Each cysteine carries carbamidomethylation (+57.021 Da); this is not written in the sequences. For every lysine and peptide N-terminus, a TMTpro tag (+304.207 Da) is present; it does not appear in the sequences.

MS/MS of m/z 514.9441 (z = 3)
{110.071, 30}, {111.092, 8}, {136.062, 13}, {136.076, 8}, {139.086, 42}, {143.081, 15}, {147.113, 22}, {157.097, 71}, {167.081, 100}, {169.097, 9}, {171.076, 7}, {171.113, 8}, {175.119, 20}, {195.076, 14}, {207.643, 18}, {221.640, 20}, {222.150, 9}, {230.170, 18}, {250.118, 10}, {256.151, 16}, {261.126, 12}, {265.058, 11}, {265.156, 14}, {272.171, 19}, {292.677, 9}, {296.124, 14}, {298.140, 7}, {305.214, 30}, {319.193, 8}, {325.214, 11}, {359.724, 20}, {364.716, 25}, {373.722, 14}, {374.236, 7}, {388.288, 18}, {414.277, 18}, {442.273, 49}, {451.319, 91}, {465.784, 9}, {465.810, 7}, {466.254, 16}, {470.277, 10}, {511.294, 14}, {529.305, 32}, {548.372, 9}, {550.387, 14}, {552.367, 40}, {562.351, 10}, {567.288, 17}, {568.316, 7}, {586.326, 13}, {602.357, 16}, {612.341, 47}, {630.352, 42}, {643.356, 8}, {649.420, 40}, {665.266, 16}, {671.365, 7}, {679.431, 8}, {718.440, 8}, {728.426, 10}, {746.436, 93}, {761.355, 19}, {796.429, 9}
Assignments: y1 +K 451.319 | y2 +T 552.367 | y3 +P 649.420 | y3++ 325.214 | b1 +H 442.273 | b1++ 221.640 | b2 +S 529.305 | b2++ 265.156 | b3 +T 630.352 | y4-H3PO4 718.440 | y4-H3PO4++ 359.724 | b2-H2O 511.294 | b2-H2O++ 256.151 | b3-H2O 612.341 | b5-H3PO4 796.429 | a1 414.277 | a3 602.357 | imm. H 110.071 | intact tag 305.214
Suggested sequence: HSTPS(+79.97)PTK, 0.98
PTMs: phosphorylation on S5 | Order not fixed by the main ion series: P4-S5

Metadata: Organism: Rattus norvegicus. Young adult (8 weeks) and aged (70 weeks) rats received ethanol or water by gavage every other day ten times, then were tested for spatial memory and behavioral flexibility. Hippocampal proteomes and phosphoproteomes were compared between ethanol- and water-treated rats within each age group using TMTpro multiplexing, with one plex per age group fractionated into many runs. Sample details: material: hippocampus; time: young adult (8 weeks old at start); extract: phosphopeptide enrichment; tmt mix: ethanol gavage and water gavage rats; fraction: 3. Enzyme used for proteolysis: trypsin. Acquisition instrument: Q Exactive HF.